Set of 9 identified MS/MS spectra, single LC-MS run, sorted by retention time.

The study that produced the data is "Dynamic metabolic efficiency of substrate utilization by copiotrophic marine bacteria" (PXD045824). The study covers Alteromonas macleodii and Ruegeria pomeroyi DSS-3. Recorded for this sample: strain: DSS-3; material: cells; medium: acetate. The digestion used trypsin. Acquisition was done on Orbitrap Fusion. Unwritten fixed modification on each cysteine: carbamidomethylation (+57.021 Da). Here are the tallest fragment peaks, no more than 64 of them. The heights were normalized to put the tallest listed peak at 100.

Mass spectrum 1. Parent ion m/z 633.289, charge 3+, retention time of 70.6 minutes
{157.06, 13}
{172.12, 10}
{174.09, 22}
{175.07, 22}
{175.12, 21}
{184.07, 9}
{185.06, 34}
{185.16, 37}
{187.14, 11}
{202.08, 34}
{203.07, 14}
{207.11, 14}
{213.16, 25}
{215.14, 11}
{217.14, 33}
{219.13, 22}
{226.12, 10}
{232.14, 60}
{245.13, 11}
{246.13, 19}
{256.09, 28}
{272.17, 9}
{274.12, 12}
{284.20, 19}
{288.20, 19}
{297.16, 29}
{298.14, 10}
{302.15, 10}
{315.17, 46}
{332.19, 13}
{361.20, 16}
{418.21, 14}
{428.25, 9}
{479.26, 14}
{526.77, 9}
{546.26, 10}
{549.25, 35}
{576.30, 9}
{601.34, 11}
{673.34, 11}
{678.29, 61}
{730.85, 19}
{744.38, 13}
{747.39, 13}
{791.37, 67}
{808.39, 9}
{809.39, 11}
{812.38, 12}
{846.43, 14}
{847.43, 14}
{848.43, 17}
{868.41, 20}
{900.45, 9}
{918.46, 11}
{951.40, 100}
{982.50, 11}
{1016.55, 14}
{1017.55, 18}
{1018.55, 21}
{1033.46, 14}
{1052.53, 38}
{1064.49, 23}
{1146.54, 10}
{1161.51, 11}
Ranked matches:
  DSAYADKLCEAGHFGQK as its M+1 isotope | 99%
Annotation: a2 175.07, b2-H2O 185.06, b2 203.07, b3-H2O 256.09, y3-NH3 315.17, y3 332.19, y4 479.26, y6 673.34, y13++ 730.85, y7 744.38, y14++ 812.38, y9 1033.46, y10 1146.54

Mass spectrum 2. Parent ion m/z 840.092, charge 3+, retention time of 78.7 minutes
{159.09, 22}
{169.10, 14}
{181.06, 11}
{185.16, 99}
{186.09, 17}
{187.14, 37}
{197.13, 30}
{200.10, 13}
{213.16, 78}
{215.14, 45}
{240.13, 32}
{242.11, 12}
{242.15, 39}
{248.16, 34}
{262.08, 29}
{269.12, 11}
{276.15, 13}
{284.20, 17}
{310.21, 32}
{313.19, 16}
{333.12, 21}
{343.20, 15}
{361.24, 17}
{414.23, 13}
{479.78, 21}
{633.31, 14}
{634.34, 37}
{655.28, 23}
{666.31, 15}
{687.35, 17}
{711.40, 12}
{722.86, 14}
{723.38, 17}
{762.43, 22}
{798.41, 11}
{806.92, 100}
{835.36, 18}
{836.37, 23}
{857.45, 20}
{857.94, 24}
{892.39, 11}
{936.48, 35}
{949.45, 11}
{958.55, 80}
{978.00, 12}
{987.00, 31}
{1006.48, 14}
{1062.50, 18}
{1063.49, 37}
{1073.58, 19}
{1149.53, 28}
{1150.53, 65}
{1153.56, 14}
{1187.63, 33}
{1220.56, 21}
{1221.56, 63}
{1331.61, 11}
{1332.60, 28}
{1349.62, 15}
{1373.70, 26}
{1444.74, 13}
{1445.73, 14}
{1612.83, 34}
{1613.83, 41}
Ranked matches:
  IVANM(ox)TGTTPAAWNDPVKGSELTK as its M+1 isotope | 85%
  IVAN(deam)M(ox)TGTTPAAWNDPVKGSELTK | 10%
The 1 Da shift has two readings: isotope or deamidation.
Annotation under the best match: W immonium 159.09, int. PA 169.10, a2 185.16, int. AN 186.09, int. LT-CO 187.14, int. PV 197.13, b2 213.16, int. LT 215.14, int. PAA 240.13, y2 248.16, int. NM(ox) 262.08, b3 284.20, int. ANM(ox) 333.12, y3 361.24, y9++ 479.78, y6 634.34, int. PAAWND 655.28, y12++ 687.35, y7 762.43, y15-NH3++ 798.41, y15++ 806.92, y16++ 857.45, y16++ 13C 857.94, y18++ 936.48, y9 958.55, y19-H2O++ 978.00, y19++ 987.00, y10 1073.58, y11 1187.63, y12 1373.70, y13 1444.74, y13 13C 1445.73, y15 1612.83, y15 13C 1613.83

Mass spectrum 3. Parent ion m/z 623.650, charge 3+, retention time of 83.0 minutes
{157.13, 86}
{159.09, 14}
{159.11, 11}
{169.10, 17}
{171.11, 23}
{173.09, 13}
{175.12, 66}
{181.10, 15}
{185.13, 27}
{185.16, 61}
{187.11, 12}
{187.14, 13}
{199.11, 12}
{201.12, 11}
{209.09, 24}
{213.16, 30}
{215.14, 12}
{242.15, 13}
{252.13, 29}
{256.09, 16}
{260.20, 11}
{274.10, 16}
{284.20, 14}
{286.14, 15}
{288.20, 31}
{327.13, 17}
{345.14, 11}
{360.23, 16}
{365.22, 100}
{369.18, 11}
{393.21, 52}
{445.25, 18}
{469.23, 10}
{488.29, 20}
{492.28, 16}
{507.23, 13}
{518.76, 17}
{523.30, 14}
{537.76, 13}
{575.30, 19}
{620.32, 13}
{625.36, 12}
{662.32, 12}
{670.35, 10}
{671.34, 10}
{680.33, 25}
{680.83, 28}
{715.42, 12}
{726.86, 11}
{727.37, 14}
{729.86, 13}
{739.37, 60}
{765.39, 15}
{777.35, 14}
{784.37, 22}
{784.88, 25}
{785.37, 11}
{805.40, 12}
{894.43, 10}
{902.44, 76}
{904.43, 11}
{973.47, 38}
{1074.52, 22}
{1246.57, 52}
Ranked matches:
  EPAIVLGDTAYDTYGKR | 99%
Annotation: y1 175.12, a2 199.11, b2-H2O 209.09, int. GDT-H2O 256.09, int. GDT 274.10, int. AIV 284.20, int. LGD 286.14, int. GDTA 345.14, y3 360.23, b4-H2O 393.21, b5-H2O 492.28, y4 523.30, y9++ 537.76, y12++ 680.33, y12++ 13C 680.83, y13++ 729.86, y6 739.37, y7 902.44, y8 973.47, y9 1074.52, y11 1246.57

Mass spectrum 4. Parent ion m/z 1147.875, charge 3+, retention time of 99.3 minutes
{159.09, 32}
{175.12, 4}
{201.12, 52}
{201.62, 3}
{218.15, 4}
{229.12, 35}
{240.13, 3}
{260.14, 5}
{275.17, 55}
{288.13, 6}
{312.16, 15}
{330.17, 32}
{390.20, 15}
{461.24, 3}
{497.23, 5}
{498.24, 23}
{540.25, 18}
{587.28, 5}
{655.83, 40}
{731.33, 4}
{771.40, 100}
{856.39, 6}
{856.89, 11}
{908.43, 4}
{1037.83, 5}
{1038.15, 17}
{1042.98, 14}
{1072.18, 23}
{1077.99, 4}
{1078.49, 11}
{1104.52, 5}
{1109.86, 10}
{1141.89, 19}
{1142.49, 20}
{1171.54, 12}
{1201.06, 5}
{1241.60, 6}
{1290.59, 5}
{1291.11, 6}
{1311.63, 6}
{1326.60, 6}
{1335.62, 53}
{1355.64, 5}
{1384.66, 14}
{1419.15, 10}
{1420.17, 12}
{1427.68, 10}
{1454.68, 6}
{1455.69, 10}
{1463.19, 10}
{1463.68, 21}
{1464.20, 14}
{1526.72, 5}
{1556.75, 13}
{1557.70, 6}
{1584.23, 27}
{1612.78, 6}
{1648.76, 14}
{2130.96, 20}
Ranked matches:
  DITWASGLDENGRPIFNEDNRPGDPAAAADGAK as its M+1 isotope | 90%
Annotation: W immonium 159.09, a2 201.12, y2 218.15, b2 229.12, int. PAA 240.13, int. TW-CO 260.14, y3 275.17, int. TW 288.13, b3-H2O 312.16, b3 330.17, y4 390.20, y5 461.24, int. PAAAAD 497.23, b4-H2O 498.24, b5 587.28, y14++ 655.83, b7 731.33, y9 771.40, y18++ 908.43, b21++ 1201.06, y24++ 1241.60, y25-NH3++ 1290.59, b24-H2O++ 1326.60, b24++ 1335.62, y26++ 1355.64, y28-NH3++ 1419.15, y28++ 1427.68, y29-NH3++ 1454.68, y29++ 1463.19, b19 2130.96

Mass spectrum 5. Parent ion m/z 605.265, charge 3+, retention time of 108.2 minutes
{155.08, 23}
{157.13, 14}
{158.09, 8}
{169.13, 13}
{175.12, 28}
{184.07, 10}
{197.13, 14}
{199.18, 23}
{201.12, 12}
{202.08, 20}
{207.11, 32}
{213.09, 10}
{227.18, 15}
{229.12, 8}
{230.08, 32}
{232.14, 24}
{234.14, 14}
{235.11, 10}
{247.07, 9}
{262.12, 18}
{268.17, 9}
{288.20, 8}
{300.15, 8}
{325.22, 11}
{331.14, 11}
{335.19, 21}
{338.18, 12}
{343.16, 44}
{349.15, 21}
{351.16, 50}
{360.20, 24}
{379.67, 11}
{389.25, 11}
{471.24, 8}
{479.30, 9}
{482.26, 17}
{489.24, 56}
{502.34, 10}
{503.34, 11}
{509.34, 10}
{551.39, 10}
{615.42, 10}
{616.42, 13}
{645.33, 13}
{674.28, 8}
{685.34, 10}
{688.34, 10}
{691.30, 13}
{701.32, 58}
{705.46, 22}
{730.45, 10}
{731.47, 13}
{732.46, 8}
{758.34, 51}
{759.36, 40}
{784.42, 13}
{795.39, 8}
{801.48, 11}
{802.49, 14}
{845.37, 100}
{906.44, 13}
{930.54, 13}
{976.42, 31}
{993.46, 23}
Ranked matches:
  NDLFNSFMSGPDEQGR | 99%
Annotation: int. GP 155.08, y1-NH3 158.09, y1 175.12, int. DL-CO 201.12, a2 202.08, int. SF-CO 207.11, int. PD 213.09, int. DL 229.12, b2 230.08, y2 232.14, int. SF 235.11, int. FN 262.12, int. FNS-H2O 331.14, b3 343.16, int. FNS 349.15, y6++ 351.16, y3 360.20, y7++ 379.67, y4-H2O 471.24, y4 489.24, b6-NH3 674.28, b6 691.30, y6 701.32, y7 758.34, y8 845.37, y9 976.42

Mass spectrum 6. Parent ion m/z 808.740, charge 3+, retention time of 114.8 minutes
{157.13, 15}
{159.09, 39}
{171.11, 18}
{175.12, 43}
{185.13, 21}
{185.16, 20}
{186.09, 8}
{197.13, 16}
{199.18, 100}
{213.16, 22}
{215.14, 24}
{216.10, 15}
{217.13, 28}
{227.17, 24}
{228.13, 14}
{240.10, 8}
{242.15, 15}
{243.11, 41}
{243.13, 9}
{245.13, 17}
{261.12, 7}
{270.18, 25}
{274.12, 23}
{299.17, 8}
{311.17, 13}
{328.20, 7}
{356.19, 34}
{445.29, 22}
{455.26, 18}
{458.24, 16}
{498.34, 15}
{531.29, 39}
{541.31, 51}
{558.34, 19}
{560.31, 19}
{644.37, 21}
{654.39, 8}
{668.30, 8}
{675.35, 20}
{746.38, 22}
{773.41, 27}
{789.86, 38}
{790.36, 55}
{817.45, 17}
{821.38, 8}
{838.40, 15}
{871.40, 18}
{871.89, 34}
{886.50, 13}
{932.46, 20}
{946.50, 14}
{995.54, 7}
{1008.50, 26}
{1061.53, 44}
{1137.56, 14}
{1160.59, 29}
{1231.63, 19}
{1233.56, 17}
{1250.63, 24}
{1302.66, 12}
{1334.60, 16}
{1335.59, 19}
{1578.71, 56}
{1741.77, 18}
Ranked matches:
  LIGGQLVYPFTGEDWADDAARK as its M+2 isotope | 90%
Annotation: W immonium 159.09, a2 199.18, b2 227.17, int. IGG 228.13, int. GGQ 243.11, int. GQL 299.17, int. IGGQ 356.19, y4 445.29, y5 560.31, y6 675.35, y7 746.38, y14++ 789.86, y14++ 13C 790.36, y15++ 871.40, y15++ 13C 871.89, y8 932.46, y11 1233.56, y12 1334.60, y14 1578.71, y15 1741.77

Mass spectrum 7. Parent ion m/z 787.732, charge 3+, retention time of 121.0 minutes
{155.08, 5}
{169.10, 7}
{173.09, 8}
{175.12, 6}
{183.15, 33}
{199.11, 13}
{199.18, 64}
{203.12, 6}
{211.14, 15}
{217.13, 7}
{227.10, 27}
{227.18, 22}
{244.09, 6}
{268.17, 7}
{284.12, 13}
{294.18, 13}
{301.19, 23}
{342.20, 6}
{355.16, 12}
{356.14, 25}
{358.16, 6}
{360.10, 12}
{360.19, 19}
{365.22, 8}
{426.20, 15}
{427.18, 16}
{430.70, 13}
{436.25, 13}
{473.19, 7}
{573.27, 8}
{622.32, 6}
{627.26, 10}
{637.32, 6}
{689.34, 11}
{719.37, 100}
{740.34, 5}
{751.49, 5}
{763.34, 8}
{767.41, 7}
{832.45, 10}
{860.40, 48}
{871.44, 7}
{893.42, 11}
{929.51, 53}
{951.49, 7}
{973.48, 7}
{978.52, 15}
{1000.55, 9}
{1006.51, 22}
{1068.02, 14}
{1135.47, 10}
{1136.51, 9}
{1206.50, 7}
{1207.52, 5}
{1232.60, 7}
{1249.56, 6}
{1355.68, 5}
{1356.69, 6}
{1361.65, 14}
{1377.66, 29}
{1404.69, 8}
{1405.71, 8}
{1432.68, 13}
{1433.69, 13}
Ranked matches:
  LLDDELTALPEEAPLPGEAAFK with a sodium ion in place of a proton (+21.982 Da) (unlocalised) | 90%
Annotation: int. PG 155.08, int. AP 169.10, int. TA 173.09, int. LP-CO 183.15, a2 199.18, int. LP 211.14, b2 227.18, int. LPG 268.17, int. PGE 284.12, y2 294.18, b3 342.20, int. PGEA 355.16, int. DEL 358.16, int. DDE 360.10, y7++ 360.19, y3 365.22, int. PGEAA 426.20, y4 436.25, int. LDDE 473.19, int. PGEAAF 573.27, y6 622.32, y13++ 689.34, y7 719.37, y8 832.45, b8 871.44, y9 929.51, y10 1000.55, y20++ 1068.02, b11 1232.60, b12 1361.65, y13 1377.66, a13 1404.69, b13 1432.68, b13 13C 1433.69

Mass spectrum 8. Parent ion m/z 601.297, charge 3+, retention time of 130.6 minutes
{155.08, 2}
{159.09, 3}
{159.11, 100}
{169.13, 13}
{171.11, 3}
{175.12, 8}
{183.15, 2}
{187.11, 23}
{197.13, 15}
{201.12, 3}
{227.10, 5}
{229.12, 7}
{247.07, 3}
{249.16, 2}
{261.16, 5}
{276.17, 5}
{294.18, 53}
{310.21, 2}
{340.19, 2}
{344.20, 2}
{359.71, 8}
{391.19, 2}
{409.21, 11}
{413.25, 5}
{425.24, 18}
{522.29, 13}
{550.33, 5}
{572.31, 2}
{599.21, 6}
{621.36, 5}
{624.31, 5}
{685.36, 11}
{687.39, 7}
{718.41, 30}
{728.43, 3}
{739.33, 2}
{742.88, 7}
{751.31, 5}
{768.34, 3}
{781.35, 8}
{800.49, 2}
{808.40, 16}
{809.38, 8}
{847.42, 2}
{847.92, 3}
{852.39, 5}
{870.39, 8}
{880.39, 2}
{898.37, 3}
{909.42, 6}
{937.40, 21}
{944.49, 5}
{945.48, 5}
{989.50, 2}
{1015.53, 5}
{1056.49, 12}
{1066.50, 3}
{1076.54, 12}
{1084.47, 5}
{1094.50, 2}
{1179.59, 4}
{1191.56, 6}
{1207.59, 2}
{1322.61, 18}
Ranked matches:
  SVMDSGPLAGFPVIDFK + a sodium ion in place of a proton (+21.982 Da) (site open) | 90%
Annotation: int. GP 155.08, a2 159.11, int. PV-CO 169.13, b2 187.11, int. PV 197.13, int. ID-CO 201.12, int. ID 229.12, y2-H2O 276.17, y2 294.18, int. PVI 310.21, y6++ 359.71, y3 409.21, int. PVID 425.24, y4 522.29, int. PVIDF 572.31, b6 599.21, y5 621.36, y6 718.41, y14++ 742.88, y15++ 808.40, a9 852.39, b9 880.39, b10 937.40, a11 1056.49, b11 1084.47

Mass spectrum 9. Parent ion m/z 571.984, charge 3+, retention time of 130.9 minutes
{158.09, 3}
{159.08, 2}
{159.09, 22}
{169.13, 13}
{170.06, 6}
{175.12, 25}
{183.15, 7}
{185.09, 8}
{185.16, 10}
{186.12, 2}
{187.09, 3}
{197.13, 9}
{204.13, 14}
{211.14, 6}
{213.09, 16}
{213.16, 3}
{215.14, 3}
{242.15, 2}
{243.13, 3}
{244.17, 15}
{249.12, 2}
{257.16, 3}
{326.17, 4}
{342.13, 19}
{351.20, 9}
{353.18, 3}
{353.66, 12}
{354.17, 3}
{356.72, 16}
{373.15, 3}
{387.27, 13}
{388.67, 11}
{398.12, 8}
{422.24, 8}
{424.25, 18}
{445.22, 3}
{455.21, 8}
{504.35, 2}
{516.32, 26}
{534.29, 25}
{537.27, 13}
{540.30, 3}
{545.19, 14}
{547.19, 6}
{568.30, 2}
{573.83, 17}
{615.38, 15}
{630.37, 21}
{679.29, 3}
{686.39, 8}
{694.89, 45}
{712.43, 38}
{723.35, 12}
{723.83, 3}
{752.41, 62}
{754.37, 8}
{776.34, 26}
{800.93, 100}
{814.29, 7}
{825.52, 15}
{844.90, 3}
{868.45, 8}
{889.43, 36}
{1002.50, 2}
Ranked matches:
  IPDEILADIPVELVR and a sodium ion in place of a proton (+21.982 Da), position not fixed by the fragments | 90%
Annotation: y1-NH3 158.09, int. PV-CO 169.13, y1 175.12, a2 183.15, int. PD-CO 185.09, int. LV-CO 185.16, int. PV 197.13, b2 211.14, int. PD 213.09, int. LV 213.16, int. EI-CO 215.14, int. EI 243.13, y2-NH3 257.16, b3 326.17, int. PDE 342.13, y6++ 356.72, y3 387.27, b4 455.21, y4 516.32, y14+++ 534.29, a5 540.30, b5 568.30, y10++ 573.83, y5 615.38, y11++ 630.37, y12-NH3++ 686.39, y12++ 694.89, y6 712.43, y14++ 800.93, y7 825.52, b8 889.43, b9 1002.50